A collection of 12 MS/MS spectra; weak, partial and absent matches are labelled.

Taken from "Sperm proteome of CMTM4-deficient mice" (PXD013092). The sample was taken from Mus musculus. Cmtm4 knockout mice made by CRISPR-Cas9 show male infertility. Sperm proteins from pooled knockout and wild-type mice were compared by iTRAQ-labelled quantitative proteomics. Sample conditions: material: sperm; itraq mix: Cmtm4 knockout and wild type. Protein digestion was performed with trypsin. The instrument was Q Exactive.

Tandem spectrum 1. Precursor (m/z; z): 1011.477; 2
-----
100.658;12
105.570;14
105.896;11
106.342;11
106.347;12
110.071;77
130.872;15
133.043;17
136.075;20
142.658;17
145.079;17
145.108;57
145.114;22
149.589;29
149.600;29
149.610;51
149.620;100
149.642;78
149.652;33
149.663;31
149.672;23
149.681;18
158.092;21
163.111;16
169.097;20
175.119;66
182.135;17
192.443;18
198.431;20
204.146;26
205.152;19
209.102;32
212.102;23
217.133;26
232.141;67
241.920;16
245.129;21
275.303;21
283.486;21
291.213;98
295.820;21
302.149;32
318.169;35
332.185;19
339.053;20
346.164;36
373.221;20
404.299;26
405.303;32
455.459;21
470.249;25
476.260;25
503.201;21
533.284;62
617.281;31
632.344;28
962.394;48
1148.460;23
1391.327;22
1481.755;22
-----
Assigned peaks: 133.04 -> imm C(cam); 145.11 -> tag ion; 158.09 -> y1-NH3; 175.12 -> y1; 204.15 -> a1; 232.14 -> b1; 302.15 -> internal-PFG; 476.26 -> b3; 503.20 -> y4-NH3; 533.28 -> b4; 617.28 -> y5; 962.39 -> y8; 1148.46 -> y10
Interpretation: [+144.1021]-SPFGVQIGEAC[+57.0215]NPNAC[+57.0215]R isolated at M+1, very strong, 99%
Mods: an iTRAQ 4-plex tag on the N-terminus, carbamidomethylation on C11 and carbamidomethylation on C16 | Intensity explained: 27% | Bond coverage: 7 of 16 | Measured neutral mass: 2020.939 Da (M+1 peak)

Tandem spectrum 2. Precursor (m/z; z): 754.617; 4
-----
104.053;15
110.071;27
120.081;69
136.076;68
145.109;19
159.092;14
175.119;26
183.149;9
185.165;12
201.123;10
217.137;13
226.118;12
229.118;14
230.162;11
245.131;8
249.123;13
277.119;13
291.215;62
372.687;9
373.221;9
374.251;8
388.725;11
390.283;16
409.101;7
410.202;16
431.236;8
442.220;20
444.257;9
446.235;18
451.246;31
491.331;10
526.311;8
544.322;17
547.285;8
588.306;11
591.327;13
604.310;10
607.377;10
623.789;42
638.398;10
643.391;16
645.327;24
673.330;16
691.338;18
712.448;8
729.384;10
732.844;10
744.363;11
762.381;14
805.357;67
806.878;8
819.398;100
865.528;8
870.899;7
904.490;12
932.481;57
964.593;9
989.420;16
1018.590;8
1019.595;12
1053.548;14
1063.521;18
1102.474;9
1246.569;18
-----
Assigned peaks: 104.05 -> imm M; 110.07 -> imm H; 120.08 -> imm F; 145.11 -> tag ion; 159.09 -> imm W; 175.12 -> y1; 446.24 -> b3; 547.29 -> b4; 604.31 -> b5; 673.33 -> b6-H2O; 691.34 -> b6; 744.36 -> b7-H2O; 762.38 -> b7; 819.40 -> b8; 904.49 -> a9; 932.48 -> b9; 1063.52 -> b10
Interpretation: [+144.1021]-VSDTGSAGLMLVEFFAPWC[+57.0215]GHC[+57.0215]K[+144.1021]R isolated at M+2, strong, 90%
Mods: an iTRAQ 4-plex tag on the N-terminus, carbamidomethylation on C19, carbamidomethylation on C22 and an iTRAQ 4-plex tag on K23 | Intensity explained: 38% | Bond coverage: 9 of 23 | Measured neutral mass: 3014.439 Da (M+2 peak)

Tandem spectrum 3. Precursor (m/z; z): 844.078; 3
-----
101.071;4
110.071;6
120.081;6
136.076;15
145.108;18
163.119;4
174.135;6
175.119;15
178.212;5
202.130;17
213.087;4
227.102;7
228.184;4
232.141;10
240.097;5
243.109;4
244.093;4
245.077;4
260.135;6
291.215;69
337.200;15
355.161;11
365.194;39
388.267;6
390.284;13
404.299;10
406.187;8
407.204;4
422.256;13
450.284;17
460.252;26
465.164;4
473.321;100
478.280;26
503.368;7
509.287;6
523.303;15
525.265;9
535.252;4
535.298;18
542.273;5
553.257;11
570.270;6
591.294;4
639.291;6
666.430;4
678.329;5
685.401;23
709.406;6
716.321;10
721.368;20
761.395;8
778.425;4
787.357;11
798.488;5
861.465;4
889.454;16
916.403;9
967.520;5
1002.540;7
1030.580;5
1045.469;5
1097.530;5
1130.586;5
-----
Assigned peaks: 101.07 -> imm Q; 120.08 -> imm F; 136.08 -> imm Y; 145.11 -> tag ion; 243.11 -> internal-QGG; 291.22 -> y1; 390.28 -> y2; 406.19 -> b2; 465.16 -> internal-YDEG; 503.37 -> y3; 525.27 -> a3; 553.26 -> b3; 666.43 -> y4; 716.32 -> b4; 787.36 -> b5; 916.40 -> b6; 967.52 -> y7; 1130.59 -> y8
Interpretation: [+144.1021]-TC[+57.0215]FYAEQGGQIYDEGYLVK[+144.1021] isolated at M+1, very strong, 98%
Mods: an iTRAQ 4-plex tag on the N-terminus, carbamidomethylation on C2 and an iTRAQ 4-plex tag on K19 | Intensity explained: 28% | Bond coverage: 11 of 18 | Measured neutral mass: 2529.212 Da (M+1 peak)

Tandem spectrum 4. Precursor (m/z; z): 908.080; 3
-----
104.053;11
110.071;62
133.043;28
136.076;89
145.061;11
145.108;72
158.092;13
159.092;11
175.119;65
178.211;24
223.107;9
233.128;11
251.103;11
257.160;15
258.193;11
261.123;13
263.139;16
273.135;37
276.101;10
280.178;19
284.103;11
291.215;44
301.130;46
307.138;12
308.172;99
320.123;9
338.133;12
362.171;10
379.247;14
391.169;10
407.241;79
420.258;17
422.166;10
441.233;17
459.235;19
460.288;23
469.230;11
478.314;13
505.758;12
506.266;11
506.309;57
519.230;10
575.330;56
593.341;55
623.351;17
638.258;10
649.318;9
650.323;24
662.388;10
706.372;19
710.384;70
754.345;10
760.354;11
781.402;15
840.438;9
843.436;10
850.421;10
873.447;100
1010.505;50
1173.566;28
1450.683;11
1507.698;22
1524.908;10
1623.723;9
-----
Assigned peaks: 104.05 -> imm M; 110.07 -> imm H; 133.04 -> imm C(cam); 136.08 -> imm Y; 145.06 -> internal-GS; 145.11 -> tag ion; 158.09 -> y1-NH3; 175.12 -> y1; 223.11 -> internal-YS-CO; 251.10 -> internal-YS; 257.16 -> y2-NH3; 273.14 -> internal-YH-CO; 276.10 -> internal-SMG; 280.18 -> a1; 301.13 -> internal-YH; 308.17 -> b1; 320.12 -> internal-SYS-H2O; 338.13 -> internal-SYS; 379.25 -> a2; 407.24 -> b2; 460.29 -> y4; 478.31 -> a3; 505.76 -> y8 2+; 506.31 -> b3; 575.33 -> b4-H2O; 593.34 -> b4; 623.35 -> y5; 706.37 -> b5-H2O; 710.38 -> y6; 754.35 -> y13 2+; 781.40 -> b6; 850.42 -> b7-H2O; 873.45 -> y7; 1010.51 -> y8; 1173.57 -> y9; 1450.68 -> y12; 1507.70 -> y13
Interpretation: [+144.1021]-YVVSMGSC[+57.0215]AN[+0.9840]GGGYYHYSYSVVR isolated at M+1, strong, 85%
Mods: an iTRAQ 4-plex tag on the N-terminus, carbamidomethylation on C8 and deamidation on N10 | Intensity explained: 78% | Bond coverage: 14 of 22 | Measured neutral mass: 2721.218 Da (M+1 peak)

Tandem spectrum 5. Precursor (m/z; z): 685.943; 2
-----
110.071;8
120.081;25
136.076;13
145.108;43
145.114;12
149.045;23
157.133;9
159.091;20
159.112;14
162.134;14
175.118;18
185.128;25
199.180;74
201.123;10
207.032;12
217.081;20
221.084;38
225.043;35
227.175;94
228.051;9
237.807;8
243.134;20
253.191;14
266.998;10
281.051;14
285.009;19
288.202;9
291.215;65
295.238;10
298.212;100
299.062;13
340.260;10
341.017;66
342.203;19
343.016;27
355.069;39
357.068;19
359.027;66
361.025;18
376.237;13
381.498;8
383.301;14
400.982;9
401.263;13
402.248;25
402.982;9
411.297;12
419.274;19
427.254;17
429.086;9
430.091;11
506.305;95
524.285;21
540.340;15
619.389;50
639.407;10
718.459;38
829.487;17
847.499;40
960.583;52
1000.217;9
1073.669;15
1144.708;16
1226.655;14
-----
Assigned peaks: 145.11 -> tag ion; 157.13 -> internal-IA-CO; 185.13 -> internal-IA; 199.18 -> a2; 201.12 -> internal-LS; 227.18 -> b2; 243.13 -> internal-LE; 291.22 -> y1; 298.21 -> b3; 342.20 -> internal-LEV; 383.30 -> a4; 401.26 -> y2-H2O; 402.25 -> y2-NH3; 411.30 -> b4; 419.27 -> y2; 427.25 -> internal-ALLE; 506.31 -> y3; 619.39 -> y4; 718.46 -> y5; 829.49 -> y6-H2O; 847.50 -> y6; 960.58 -> y7; 1073.67 -> y8; 1144.71 -> y9
Interpretation: LIALLEVLSQK[+144.1021], very strong, 99%
Mods: an iTRAQ 4-plex tag on K11 | Intensity explained: 55% | Bond coverage: 9 of 10 | Measured neutral mass: 1369.871 Da

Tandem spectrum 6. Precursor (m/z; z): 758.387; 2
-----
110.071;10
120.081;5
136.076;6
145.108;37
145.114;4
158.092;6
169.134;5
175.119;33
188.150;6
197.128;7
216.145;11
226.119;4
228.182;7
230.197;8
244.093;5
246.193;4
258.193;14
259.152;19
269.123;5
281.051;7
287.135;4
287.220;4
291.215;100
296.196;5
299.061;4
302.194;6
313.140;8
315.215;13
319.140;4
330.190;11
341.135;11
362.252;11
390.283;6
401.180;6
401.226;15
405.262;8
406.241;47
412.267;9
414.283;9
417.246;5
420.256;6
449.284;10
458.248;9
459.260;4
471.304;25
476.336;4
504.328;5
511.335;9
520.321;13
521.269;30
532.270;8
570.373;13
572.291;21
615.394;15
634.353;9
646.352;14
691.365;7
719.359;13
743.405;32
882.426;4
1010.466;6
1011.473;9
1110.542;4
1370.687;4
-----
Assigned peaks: 120.08 -> imm F; 136.08 -> imm Y; 145.11 -> tag ion; 259.15 -> b1; 291.22 -> y1; 302.19 -> a2; 319.14 -> internal-GNF; 330.19 -> b2; 401.23 -> b3; 406.24 -> y2; 458.25 -> b4; 521.27 -> y3; 572.29 -> b5; 634.35 -> y4; 691.37 -> a6; 719.36 -> b6; 882.43 -> b7; 1110.54 -> b9
Interpretation: [+144.1021]-NAAGNFYIN[+0.9840]DK[+144.1021], very strong, 99%
Mods: an iTRAQ 4-plex tag on the N-terminus, deamidation on N9 and an iTRAQ 4-plex tag on K11 | Intensity explained: 46% | Bond coverage: 10 of 10 | Measured neutral mass: 1514.759 Da

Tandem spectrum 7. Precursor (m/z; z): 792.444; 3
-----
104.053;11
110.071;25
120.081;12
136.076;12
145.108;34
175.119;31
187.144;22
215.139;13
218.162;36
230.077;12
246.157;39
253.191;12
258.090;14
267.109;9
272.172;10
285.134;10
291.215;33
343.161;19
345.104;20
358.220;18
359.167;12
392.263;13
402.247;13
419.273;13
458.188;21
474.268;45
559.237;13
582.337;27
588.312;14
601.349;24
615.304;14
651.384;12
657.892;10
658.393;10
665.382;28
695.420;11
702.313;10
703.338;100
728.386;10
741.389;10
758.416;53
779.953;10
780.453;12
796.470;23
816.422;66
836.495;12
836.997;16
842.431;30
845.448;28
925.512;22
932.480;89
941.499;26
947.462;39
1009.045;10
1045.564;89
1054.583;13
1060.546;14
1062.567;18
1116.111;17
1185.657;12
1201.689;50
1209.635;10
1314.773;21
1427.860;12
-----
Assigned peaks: 110.07 -> imm H; 120.08 -> imm F; 136.08 -> imm Y; 145.11 -> tag ion; 291.22 -> y1; 402.25 -> y2-NH3; 419.27 -> y2; 582.34 -> y3; 695.42 -> y4; 796.47 -> y5; 925.51 -> y6; 1062.57 -> y7; 1209.64 -> y8
Interpretation: [+144.1021]-K[+144.1021]C[+57.0215]IGGVIFFHETLYQK[+144.1021] isolated at M+3, strong, 95%
Mods: an iTRAQ 4-plex tag on the N-terminus, an iTRAQ 4-plex tag on K1, carbamidomethylation on C2 and an iTRAQ 4-plex tag on K16 | Intensity explained: 17% | Bond coverage: 8 of 15 | Measured neutral mass: 2374.310 Da (M+3 peak)

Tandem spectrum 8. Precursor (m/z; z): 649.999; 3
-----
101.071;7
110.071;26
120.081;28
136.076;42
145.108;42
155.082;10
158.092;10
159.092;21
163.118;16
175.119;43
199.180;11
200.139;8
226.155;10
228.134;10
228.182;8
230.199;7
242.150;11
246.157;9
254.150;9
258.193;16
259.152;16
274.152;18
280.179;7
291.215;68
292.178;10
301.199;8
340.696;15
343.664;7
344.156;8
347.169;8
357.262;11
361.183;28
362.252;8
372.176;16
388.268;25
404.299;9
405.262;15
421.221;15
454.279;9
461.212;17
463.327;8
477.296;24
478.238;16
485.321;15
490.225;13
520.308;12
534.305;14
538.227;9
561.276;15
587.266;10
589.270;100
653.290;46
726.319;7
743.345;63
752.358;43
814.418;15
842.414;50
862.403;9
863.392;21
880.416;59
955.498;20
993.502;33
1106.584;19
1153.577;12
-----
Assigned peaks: 101.07 -> imm Q; 136.08 -> imm Y; 145.11 -> tag ion; 155.08 -> internal-PG; 158.09 -> y1-NH3; 175.12 -> y1; 200.14 -> internal-QV-CO; 228.13 -> internal-QV; 242.15 -> internal-IQ; 254.15 -> internal-PGV; 344.16 -> y3-NH3; 347.17 -> b2; 361.18 -> y3; 461.21 -> b3; 490.23 -> y4; 561.28 -> a4; 589.27 -> b4; 653.29 -> y5; 726.32 -> b6-NH3; 743.35 -> b6; 752.36 -> y6; 814.42 -> a7; 842.41 -> b7; 862.40 -> y7-H2O; 863.39 -> y7-NH3; 880.42 -> y7; 955.50 -> b8; 993.50 -> y8; 1106.58 -> y9
Interpretation: [+144.1021]-SDNQPGVLIQVYEGER, very strong, 99%
Mods: an iTRAQ 4-plex tag on the N-terminus | Intensity explained: 59% | Bond coverage: 12 of 15 | Measured neutral mass: 1946.975 Da

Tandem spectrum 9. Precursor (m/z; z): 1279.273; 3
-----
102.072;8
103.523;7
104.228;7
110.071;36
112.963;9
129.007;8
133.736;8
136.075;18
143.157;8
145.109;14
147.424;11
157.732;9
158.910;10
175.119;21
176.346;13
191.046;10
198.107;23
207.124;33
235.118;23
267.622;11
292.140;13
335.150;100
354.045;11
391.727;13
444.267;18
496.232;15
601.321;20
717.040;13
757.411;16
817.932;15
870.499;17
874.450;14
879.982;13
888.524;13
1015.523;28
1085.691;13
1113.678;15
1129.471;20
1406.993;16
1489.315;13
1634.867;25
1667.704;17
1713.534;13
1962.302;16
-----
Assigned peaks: 110.07 -> imm H; 136.08 -> imm Y; 145.11 -> tag ion; 175.12 -> y1; 207.12 -> internal-PH-CO; 235.12 -> internal-PH; 292.14 -> internal-GPH; 335.15 -> y2; 444.27 -> b7 2+; 601.32 -> b4-NH3; 757.41 -> b6-NH3; 817.93 -> b14 2+; 870.50 -> b7-NH3; 874.45 -> b15-H2O 2+; 1085.69 -> a9; 1113.68 -> b9; 1129.47 -> y9; 1634.87 -> b14
Interpretation: [+144.1021]-RPYGVGLLIAGYDDMGPHIFQTC[+57.0215]PSANYFDC[+57.0215]R isolated at M+1, weak, 60%
Measured neutral mass: 3834.797 Da (M+1 peak)

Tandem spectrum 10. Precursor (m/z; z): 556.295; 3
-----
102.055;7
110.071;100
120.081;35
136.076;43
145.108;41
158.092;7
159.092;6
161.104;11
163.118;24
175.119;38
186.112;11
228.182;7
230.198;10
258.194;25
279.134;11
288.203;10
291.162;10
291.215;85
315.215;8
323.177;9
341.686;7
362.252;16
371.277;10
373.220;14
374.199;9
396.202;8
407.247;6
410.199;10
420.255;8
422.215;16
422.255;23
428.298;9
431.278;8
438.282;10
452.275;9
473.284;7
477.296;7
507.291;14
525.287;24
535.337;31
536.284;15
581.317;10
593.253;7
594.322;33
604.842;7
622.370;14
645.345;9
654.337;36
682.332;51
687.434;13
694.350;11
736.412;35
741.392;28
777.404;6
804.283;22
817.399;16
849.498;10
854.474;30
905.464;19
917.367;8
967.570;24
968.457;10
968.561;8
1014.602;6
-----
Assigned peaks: 102.06 -> imm E; 110.07 -> imm H; 120.08 -> imm F; 145.11 -> tag ion; 291.16 -> b4 2+; 291.22 -> y1; 315.22 -> b2; 341.69 -> b5 2+; 422.26 -> y2; 452.28 -> b3; 535.34 -> y3; 581.32 -> b4; 622.37 -> y4
Interpretation: [+144.1021]-GIHETTFN[+0.9840]SIMK[+144.1021], weak, 55%; or [+144.1021]-GIHETTFNSIMK[+144.1021] isolated at M+1, very weak, 30%
Measured neutral mass: 1665.863 Da

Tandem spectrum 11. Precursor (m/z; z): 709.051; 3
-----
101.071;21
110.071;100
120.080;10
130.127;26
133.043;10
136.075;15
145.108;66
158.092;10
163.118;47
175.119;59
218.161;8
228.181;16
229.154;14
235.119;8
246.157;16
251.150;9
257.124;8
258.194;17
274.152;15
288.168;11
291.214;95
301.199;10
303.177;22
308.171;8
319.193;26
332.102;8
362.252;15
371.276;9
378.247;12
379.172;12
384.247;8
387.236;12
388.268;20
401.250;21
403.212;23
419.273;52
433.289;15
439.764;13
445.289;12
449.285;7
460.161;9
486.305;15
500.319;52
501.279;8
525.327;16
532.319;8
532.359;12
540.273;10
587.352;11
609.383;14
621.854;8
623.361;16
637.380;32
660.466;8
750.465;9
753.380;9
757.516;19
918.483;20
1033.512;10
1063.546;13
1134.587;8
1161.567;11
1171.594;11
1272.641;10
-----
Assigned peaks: 101.07 -> imm Q; 110.07 -> imm H; 133.04 -> imm C(cam); 145.11 -> tag ion; 257.12 -> internal-QAG; 288.17 -> b1; 291.21 -> y1; 319.19 -> b4 2+; 332.10 -> internal-C[+57.0215]GN; 362.25 -> y2; 401.25 -> b2; 419.27 -> y3; 439.76 -> b6 2+; 460.16 -> internal-QC[+57.0215]GN; 500.32 -> b3; 532.36 -> y4; 609.38 -> a4; 637.38 -> b4; 750.47 -> b5
Interpretation: [+144.1021]-E[+14.0157]IVHIQAGQC[+57.0215]GNQIGAK[+144.1021], weak, 40%; or [+144.1021]-E[+14.0157]IVHLQAGQC[+57.0215]GNQIGAK[+144.1021], weak, 40%
Measured neutral mass: 2124.131 Da

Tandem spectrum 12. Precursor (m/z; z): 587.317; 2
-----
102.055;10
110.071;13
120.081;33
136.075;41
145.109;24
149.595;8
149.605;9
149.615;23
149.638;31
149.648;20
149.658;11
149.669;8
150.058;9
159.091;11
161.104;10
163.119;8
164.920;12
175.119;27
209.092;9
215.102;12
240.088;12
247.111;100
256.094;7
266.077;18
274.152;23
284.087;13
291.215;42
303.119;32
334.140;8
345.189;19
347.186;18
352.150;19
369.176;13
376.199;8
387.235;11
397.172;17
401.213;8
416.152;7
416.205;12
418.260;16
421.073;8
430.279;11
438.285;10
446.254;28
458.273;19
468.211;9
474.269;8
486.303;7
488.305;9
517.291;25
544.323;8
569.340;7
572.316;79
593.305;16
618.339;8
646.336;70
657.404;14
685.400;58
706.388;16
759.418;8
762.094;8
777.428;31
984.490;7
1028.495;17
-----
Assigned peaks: 102.06 -> imm E; 145.11 -> tag ion; 150.06 -> y1; 247.11 -> y2; 274.15 -> b1; 345.19 -> b2; 430.28 -> a3; 458.27 -> b3; 544.32 -> a4; 572.32 -> b4; 657.40 -> a5; 685.40 -> b5
Interpretation: [+144.1021]-EAINLLEPM, very strong, 99%
Mods: an iTRAQ 4-plex tag on the N-terminus | Intensity explained: 31% | Bond coverage: 7 of 8 | Measured neutral mass: 1172.619 Da